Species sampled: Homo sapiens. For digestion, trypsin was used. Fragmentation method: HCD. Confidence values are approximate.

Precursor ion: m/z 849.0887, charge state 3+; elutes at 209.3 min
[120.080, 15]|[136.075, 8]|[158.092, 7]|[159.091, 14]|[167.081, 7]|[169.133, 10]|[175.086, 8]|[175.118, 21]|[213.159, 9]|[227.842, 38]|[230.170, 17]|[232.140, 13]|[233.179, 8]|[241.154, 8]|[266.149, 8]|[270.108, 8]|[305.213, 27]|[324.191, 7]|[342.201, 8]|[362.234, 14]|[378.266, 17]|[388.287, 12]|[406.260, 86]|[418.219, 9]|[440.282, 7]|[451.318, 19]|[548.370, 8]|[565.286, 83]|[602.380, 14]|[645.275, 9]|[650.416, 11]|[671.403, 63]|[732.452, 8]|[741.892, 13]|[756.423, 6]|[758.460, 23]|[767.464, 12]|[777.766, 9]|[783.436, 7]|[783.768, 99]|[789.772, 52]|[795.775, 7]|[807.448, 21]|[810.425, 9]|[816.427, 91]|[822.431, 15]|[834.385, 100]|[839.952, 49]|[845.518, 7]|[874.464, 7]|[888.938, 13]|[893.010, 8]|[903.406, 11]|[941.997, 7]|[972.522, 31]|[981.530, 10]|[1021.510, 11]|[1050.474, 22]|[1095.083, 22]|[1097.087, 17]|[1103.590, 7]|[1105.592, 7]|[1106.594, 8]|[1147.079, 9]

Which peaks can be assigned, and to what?
175.118 [y1] | 232.140 [y2] | 418.219 [y3] | 565.286 [y4] | 834.385 [y7] | 888.938 [y12^2] | 406.260 [b1] | 602.380 [b3] | 158.092 [y1-NH3] | 903.406 [y8-H3PO4] | 1050.474 [y9-H3PO4] | 741.892 [y10-H3PO4^2] | 839.952 [y12-H3PO4^2] | 1021.510 [y15-H3PO4^2] | 671.403 [b4-H3PO4] | 650.416 [b7-H3PO4^2] | 807.448 [b9-H3PO4^2] | 941.997 [b12-H3PO4^2] | 378.266 [a1] | 816.427 [precursor-H3PO4^3] | 270.108 [int(PGD)] | 120.080 [immonium F] | 159.091 [immonium W] | 305.213 [tag ion]

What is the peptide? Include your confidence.
[TMTpro]-TPVS[Phospho]PVK[TMTpro]FS[Phospho]PGDFWGR - confident

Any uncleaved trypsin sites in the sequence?
Cleavage did not occur after K7; the total is 1.

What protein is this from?
Ribosomal protein S6 kinase beta-1 (RPS6KB1, P23443), residues 444 to 459.

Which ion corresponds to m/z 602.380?
The ion at m/z 602.380 is b3, corresponding to the first 3 residues (TPV), charge 1+.

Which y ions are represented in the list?
y1, y2, y3, y4, y7 and y12.